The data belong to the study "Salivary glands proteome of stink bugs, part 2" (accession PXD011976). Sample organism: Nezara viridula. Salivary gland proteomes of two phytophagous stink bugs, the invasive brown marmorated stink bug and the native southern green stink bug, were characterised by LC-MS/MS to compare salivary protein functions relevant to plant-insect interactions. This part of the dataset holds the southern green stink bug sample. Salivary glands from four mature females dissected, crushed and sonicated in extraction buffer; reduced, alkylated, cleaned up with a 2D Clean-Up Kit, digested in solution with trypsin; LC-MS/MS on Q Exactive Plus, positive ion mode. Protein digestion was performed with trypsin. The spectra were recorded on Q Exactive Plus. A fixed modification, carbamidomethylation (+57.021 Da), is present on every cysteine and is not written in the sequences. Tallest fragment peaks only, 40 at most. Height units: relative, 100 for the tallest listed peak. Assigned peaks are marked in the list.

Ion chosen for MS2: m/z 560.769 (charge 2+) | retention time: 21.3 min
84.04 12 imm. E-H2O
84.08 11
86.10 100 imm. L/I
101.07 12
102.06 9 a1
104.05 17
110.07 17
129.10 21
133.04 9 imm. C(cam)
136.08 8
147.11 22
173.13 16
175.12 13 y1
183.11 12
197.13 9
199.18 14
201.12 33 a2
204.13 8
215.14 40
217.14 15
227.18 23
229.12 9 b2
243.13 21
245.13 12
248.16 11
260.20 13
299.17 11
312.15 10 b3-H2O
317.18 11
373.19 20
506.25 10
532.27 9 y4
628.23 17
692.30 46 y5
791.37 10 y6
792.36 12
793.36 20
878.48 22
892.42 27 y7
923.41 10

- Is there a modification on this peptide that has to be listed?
  Modifications to report: none.

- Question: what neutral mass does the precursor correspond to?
  Computed: 1119.523 Da. Method: (m/z − 1.00728) × 2.

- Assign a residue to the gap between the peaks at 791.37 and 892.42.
  Gap 101.05: threonine (T), residue mass 101.05.

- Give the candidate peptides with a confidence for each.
  EVTVCEIDR
Confidence: 0.99
Also possible: none

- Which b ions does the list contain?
  b2.

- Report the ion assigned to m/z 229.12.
  The ion b2 accounts for m/z 229.12: the first 2 residues (EV), charge 1+.